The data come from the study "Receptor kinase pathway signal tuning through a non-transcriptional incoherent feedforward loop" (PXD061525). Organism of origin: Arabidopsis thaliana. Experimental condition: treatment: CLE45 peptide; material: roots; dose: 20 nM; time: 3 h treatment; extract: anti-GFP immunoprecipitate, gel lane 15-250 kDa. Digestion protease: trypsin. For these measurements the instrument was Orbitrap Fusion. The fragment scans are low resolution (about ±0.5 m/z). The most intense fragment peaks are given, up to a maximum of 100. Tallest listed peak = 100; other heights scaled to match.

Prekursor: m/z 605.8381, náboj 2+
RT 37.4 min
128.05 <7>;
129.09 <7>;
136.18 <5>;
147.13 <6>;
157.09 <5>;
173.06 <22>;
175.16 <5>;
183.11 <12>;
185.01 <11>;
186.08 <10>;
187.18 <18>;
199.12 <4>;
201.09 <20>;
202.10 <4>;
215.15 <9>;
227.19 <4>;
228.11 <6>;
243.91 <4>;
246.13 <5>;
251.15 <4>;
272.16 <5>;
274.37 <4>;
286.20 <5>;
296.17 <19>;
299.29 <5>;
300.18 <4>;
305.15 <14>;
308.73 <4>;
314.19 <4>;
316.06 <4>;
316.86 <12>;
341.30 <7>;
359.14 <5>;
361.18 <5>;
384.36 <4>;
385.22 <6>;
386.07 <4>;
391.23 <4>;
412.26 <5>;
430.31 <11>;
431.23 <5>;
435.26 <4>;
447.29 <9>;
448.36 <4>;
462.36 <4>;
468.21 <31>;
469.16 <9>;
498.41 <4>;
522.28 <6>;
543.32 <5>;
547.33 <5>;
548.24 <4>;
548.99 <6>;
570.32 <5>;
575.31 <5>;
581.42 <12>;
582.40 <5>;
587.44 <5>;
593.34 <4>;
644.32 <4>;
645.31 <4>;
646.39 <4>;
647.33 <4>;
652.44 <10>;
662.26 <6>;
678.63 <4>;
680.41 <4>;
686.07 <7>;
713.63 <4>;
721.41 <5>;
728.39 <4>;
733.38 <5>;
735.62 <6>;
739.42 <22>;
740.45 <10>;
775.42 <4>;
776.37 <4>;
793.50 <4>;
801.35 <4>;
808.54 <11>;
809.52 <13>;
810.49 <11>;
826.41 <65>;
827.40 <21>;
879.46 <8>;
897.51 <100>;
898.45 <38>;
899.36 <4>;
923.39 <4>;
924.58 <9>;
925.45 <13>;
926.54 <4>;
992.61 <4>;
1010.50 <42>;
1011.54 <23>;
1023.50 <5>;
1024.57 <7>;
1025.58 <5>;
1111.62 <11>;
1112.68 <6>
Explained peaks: 147.13 = y1; 305.15 = y3; 468.21 = y4; 581.42 = y5; 652.44 = y6; 739.42 = y7; 826.41 = y8; 897.51 = y9; 1010.50 = y10; 1111.62 = y11; 201.09 = b2; 314.19 = b3; 385.22 = b4; 129.09 = y1-H2O; 721.41 = y7-H2O; 879.46 = y9-H2O; 992.61 = y10-H2O; 183.11 = b2-H2O; 296.17 = b3-H2O; 173.06 = a2; 286.20 = a3; 136.18 = Imm-Y; 469.16 = y4 isotope; 582.40 = y5 isotope; 740.45 = y7 isotope; 827.40 = y8 isotope; 898.45 = y9 isotope; 1011.54 = y10 isotope; 1112.68 = y11 isotope
Possible identities:
- VTIASSAIYSAK (0.99)
Mods: none | Chemical formula: C54H91N13O18 | Theoretical neutral mass: 1209.6605 Da | Precursor mass error: +0.9 ppm | Bonds covered: 10 of 11 | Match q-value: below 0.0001